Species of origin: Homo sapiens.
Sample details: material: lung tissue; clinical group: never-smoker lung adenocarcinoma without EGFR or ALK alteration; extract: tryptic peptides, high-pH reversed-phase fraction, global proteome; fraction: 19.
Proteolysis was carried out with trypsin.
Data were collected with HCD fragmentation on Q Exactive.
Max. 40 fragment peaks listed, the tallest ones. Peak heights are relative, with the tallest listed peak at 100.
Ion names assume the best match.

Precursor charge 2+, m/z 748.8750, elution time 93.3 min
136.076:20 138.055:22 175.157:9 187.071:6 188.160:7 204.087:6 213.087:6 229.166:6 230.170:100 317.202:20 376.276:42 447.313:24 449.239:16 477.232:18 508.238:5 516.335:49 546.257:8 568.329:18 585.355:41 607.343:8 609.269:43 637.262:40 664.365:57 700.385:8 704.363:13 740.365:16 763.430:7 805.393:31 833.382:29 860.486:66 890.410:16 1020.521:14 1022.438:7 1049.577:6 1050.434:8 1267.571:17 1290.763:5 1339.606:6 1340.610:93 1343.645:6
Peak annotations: y_1 at 376.276, y_2 at 447.313, y_3 at 607.343, y_4 at 664.365, y_5 at 763.430, y_6 at 860.486, y_7 at 1020.521, b_1 at 317.202, b_2 at 477.232, b_3 at 637.262, b_5 at 833.382, b_6 at 890.410, b_7 at 1050.434, a_2 at 449.239, a_3 at 609.269, a_5 at 805.393, a_7 at 1022.438, parent-NH3 2+ at 740.365, whole tag at 230.170
Assignment: [TMT6plex]-SC[Carbamidomethyl]C[Carbamidomethyl]PVGC[Carbamidomethyl]AK[TMT6plex]
Assignment confidence: high
Mods: a TMT 6/10/11-plex tag on the N-terminus, carbamidomethylation on C2, carbamidomethylation on C3, carbamidomethylation on C7 and a TMT 6/10/11-plex tag on K9
Elemental formula: C55[13C]8H107N15[15N]2O18S3
Calculated mass: 1495.7351 Da
Backbone bonds with an ion: 8 of 8
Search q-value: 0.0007
Precursor neutral mass: 1495.735 Da
Order taken from the database: none